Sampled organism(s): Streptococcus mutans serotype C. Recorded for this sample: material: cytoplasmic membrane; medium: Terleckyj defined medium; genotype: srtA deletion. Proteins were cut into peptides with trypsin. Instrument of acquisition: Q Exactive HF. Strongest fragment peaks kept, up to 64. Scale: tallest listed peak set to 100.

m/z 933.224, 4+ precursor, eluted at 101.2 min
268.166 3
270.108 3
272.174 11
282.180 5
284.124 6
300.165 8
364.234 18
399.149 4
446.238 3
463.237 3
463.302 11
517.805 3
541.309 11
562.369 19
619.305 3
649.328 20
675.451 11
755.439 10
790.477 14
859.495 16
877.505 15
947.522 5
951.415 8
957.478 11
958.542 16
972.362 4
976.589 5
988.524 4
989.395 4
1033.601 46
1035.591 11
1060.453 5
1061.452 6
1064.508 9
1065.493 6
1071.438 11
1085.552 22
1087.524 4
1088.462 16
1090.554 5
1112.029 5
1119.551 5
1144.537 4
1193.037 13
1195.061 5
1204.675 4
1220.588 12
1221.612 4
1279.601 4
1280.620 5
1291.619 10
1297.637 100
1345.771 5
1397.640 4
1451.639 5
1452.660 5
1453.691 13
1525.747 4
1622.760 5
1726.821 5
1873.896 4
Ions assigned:
270.108  internal PDG
284.124  internal APD
364.234  b3
463.302  b4
541.309  y5
562.369  b5
649.328  y13++
675.451  b6
755.439  y7
790.477  b7
859.495  b8-H2O
877.505  b8
976.589  b9
1033.601  b10
1085.552  y11
1144.537  y23++
1193.037  y24++
1280.620  y13-NH3
1297.637  y13
1345.771  b14
1622.760  y17-NH3
1726.821  y18
1873.896  y19
Rank 1: IHLVVLDSVGIGAAPDANNFSN(deam)AGVPDGASDTLGHISK (0.60)